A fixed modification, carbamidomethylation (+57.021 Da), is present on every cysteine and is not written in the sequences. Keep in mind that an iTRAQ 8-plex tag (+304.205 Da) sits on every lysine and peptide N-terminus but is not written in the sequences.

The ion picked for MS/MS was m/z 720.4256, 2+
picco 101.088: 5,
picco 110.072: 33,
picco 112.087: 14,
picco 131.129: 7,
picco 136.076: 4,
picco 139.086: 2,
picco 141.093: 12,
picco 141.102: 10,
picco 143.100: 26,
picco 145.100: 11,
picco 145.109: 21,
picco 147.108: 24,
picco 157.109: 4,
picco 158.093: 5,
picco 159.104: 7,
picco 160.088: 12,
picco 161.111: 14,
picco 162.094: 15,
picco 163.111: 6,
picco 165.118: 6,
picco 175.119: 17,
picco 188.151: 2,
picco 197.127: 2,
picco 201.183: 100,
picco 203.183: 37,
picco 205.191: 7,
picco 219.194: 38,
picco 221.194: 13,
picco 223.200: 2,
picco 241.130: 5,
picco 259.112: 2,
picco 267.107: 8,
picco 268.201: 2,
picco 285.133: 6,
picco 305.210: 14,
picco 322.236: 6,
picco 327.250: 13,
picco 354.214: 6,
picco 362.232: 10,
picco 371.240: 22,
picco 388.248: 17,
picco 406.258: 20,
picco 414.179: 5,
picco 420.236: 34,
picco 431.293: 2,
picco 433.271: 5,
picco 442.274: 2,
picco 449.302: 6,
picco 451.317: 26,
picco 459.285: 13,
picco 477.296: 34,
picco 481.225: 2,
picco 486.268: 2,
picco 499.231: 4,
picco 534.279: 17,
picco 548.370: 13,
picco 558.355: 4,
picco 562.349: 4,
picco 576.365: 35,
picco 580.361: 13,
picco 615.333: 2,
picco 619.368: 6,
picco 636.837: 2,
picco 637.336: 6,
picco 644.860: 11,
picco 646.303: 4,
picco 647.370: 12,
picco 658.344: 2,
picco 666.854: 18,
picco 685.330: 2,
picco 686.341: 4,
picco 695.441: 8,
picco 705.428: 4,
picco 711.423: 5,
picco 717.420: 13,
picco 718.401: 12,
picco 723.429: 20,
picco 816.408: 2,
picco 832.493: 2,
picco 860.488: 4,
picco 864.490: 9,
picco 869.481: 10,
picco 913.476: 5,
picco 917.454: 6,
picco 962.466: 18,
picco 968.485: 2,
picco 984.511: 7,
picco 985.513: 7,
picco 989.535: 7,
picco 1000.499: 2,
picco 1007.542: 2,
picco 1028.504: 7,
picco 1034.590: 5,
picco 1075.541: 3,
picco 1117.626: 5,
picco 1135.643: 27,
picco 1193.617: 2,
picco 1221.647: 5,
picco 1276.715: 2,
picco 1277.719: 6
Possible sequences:
#1 TGLFHEK, probability 0.65
Precursor neutral mass: 1438.837 Da
Annotation:
mz,ion
110.07,imm(H)
305.21,whole tag
406.26,b1
414.18,FHE internal
451.32,y1
486.27,b6-H2O++
548.37,a3
558.36,b3-H2O
562.35,y2-H2O
576.37,b3
580.36,y2
695.44,a4
705.43,b4-H2O
711.42,precursor-H2O++
717.42,y3
723.43,b4
832.49,a5
860.49,b5
864.49,y4
989.54,b6
1034.59,y6

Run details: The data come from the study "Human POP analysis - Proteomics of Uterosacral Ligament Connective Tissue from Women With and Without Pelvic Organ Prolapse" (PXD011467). Taxonomy: Homo sapiens. Experimental condition: material: uterosacral ligament connective tissue. Digestion enzyme: trypsin. The mass spectrometer was Q Exactive.